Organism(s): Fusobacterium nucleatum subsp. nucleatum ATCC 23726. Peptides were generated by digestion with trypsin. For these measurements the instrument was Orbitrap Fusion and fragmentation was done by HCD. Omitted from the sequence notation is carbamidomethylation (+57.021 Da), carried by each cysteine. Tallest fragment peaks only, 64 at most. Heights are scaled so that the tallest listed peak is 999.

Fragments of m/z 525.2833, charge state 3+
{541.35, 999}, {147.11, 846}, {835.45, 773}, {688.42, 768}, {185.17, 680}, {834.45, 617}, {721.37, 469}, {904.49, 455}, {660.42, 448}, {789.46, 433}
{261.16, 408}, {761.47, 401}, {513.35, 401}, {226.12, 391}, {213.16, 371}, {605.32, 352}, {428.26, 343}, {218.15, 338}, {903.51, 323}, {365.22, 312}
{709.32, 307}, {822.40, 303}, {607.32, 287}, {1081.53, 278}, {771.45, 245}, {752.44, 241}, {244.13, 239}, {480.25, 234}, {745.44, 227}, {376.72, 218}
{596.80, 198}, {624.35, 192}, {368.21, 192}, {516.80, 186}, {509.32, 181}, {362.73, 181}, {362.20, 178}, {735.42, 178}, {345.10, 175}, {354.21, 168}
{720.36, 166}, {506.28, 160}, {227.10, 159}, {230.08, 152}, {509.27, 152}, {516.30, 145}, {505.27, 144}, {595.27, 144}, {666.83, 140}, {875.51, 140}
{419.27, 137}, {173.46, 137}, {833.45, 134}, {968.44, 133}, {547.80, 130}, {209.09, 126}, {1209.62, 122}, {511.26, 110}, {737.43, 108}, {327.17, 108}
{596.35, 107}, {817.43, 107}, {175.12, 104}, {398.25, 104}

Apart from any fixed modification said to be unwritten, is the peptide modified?
None.

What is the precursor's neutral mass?
The m/z less the proton mass (1.00728), all multiplied by 3, is 1572.828 Da.

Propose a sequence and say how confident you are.
1. KLRQPELNDDFAK (prob. 0.99)

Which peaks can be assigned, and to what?
147.11 → y1
218.15 → y2
345.10 → NDD internal
365.22 → y3
368.21 → b6-NH3^2+
376.72 → b6^2+
398.25 → LRQ internal
480.25 → y4
509.32 → b4-NH3
511.26 → RQPE internal
547.80 → b9^2+
595.27 → y5
596.80 → b10-NH3^2+
605.32 → b10^2+
666.83 → y11^2+
709.32 → y6
735.42 → b6-NH3
752.44 → b6
822.40 → y7
1209.62 → b10
Likely interfering peptide: RASLIFTNK, 2+, precursor 525.31. Ions: y2 261.16, y3 362.20, b4 428.26, y4 509.27, b5 541.35, b6 688.42, b7 789.46, b8 903.51